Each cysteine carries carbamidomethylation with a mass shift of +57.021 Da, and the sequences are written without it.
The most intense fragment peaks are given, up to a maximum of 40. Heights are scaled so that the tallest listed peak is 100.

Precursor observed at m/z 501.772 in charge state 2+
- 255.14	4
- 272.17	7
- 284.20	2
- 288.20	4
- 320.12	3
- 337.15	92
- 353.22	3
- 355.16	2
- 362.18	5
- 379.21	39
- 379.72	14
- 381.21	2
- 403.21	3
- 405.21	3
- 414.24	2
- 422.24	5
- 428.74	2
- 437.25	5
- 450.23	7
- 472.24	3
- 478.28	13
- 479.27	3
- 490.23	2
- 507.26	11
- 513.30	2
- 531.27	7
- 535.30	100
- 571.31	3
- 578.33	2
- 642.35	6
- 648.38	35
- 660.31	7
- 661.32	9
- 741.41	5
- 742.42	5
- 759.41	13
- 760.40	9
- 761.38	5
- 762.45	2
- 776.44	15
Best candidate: EPQLGVFGR - 0.99
Elemental formula: C45H71N13O13; Bonds covered: 6 of 8; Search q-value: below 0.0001; Protein match: NADH dehydrogenase I, G subunit (MXAN_2728, Q1D8S8); Position in protein: 152-160; Species: Myxococcus xanthus; Observed mass: 1001.529 Da
Ions assigned:
| m/z | ion |
|---|---|
| 337.15 | b_3-H2O |
| 355.16 | b_3 |
| 362.18 | y_3-NH3 |
| 379.21 | y_3 |
| 428.74 | y_8-NH3^2 |
| 437.25 | y_8^2 |
| 450.23 | b_4-H2O |
| 478.28 | y_4 |
| 507.26 | b_5-H2O |
| 535.30 | y_5 |
| 648.38 | y_6 |
| 759.41 | y_7-NH3 |
| 776.44 | y_7 |

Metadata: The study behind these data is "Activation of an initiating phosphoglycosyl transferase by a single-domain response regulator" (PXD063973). The sample derives from Myxococcus xanthus DK 1622. Sample conditions: strain: DK1622 background; material: cells. The peptides come from proteins digested with trypsin. Instrument: Orbitrap Exploris 480 (fragmentation by HCD).